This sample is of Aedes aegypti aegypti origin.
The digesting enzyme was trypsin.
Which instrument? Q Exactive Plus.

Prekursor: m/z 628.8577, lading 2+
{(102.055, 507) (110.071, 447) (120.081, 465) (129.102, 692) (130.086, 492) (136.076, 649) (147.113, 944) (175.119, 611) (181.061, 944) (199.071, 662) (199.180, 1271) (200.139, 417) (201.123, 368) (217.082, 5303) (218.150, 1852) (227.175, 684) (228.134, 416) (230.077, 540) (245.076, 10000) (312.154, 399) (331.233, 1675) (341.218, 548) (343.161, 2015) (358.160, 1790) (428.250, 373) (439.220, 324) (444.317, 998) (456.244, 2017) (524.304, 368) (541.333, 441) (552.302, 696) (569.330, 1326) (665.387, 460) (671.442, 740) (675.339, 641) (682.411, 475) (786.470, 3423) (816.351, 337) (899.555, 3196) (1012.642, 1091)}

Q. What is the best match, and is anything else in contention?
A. DELLDNLLIAK (99%)

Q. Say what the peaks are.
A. 102.055 [imm. E] | 129.102 [y1-H2O] | 130.086 [y1-NH3] | 147.113 [y1] | 199.180 [internal LL-CO] | 200.139 [y2-H2O] | 201.123 [y2-NH3] | 217.082 [a2] | 218.150 [y2] | 227.175 [internal LL] | 228.134 [internal NL] | 230.077 [internal DN] | 245.076 [b2] | 331.233 [y3] | 341.218 [internal NLL] | 343.161 [internal LDN] | 358.160 [b3] | 444.317 [y4] | 456.244 [internal LLDN] | 671.442 [y6] | 786.470 [y7] | 899.555 [y8] | 1012.642 [y9]

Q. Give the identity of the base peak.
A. The identity of the m/z 245.076 peak is b2: the first 2 residues (DE), charge 1+.

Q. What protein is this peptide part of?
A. Uncharacterized protein (5575340, A0A903TTT3), residues 136 to 146; it is shared, with other genes numbering 1.